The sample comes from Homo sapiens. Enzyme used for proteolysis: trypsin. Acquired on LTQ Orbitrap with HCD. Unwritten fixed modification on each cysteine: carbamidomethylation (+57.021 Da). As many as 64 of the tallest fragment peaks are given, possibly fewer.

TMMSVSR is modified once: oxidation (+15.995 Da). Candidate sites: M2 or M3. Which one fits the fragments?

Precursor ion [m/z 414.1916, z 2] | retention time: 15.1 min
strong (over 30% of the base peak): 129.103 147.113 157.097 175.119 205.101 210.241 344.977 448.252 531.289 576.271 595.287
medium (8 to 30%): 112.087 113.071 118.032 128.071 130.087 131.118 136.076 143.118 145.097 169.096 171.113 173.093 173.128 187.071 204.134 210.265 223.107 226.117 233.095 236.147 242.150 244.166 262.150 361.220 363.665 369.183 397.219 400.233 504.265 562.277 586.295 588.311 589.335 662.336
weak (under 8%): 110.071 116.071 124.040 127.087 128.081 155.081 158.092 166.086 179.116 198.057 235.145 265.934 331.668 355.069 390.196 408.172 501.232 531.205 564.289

The ion evidence from b_2 at 233.095 and y_5 at 595.287 matches a modified M3 and not a modification on M2. The modification sits at M3, so the peptide is TMM[+15.9949]SVSR.

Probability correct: 99%
Ions assigned: 175.119 y_1; 262.150 y_2; 361.220 y_3; 448.252 y_4; 595.287 y_5; 363.665 y_6^2+; 233.095 b_2; 158.092 y_1-NH3; 531.289 y_5-CH4SO; 331.668 y_6-CH4SO^2+; 205.101 a_2; 112.087 immonium R-NH3